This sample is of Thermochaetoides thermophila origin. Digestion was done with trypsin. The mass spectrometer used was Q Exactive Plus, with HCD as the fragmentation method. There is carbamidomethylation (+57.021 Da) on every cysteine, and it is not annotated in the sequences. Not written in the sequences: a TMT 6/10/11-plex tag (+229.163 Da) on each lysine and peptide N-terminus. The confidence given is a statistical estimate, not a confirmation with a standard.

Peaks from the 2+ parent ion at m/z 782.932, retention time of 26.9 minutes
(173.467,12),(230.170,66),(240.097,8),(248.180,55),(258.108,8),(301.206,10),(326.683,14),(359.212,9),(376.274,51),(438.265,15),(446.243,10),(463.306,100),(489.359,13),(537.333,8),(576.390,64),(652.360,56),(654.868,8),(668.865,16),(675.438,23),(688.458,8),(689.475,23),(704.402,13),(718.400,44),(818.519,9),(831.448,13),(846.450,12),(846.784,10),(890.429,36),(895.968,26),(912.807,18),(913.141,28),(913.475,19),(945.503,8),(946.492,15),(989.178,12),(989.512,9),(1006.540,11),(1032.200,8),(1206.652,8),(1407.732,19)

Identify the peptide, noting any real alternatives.
ESLSEDWLK 0.99

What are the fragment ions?
* 230.170 = intact tag
* 376.274 = y1
* 890.429 = b6
* 675.438 = y3
* 489.359 = y2
* 1006.540 = y6
* 446.243 = b2
* 989.512 = y6-NH3
* 359.212 = b1
* 1206.652 = y8

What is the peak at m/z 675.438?
The peak at m/z 675.438 is assigned to y3, which represents the last 3 residues (WLK), charge 1+.

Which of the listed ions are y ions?
y1, y2, y3, y6 and y8.

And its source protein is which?
DMAP1-binding domain-containing protein (CTHT_0022200, G0S415, Chaetomium thermophilum), residues 1776 to 1784.

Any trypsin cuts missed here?
Zero missed sites.